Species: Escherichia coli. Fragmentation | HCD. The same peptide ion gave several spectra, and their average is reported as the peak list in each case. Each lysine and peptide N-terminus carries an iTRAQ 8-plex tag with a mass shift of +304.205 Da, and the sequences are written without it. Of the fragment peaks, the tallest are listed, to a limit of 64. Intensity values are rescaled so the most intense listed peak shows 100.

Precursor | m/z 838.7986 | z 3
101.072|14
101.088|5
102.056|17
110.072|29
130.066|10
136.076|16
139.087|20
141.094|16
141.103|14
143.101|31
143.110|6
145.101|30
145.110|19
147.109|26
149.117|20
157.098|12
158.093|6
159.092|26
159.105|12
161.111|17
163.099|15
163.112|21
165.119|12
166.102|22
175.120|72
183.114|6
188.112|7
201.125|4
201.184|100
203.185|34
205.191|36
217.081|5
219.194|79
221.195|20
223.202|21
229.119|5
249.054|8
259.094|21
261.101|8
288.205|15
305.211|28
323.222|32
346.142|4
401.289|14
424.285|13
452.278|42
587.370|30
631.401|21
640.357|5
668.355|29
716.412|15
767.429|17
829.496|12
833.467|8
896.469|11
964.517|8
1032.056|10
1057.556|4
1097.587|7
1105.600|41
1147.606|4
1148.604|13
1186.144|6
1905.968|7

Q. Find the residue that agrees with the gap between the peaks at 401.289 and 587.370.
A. The interval measures 186.081 and matches tryptophan (W), residue mass 186.079.

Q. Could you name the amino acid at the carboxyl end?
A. The residue is arginine (R).

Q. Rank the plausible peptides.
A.
#1 FSEVEQNDKLEWLIR - very strong

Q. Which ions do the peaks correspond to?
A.
mz,ion
101.072,Imm-Q
102.056,Imm-E
158.093,y_1-NH3
159.092,Imm-W
175.120,y_1
288.205,y_2
305.211,intact tag
401.289,y_3
424.285,a_1
452.278,b_1
587.370,y_4
631.401,y_7++
640.357,a_3
668.355,b_3
716.412,y_5
767.429,b_4
829.496,y_6
896.469,b_5
964.517,b_11++
1032.056,y_14++
1057.556,b_12++
1105.600,b_13-NH3++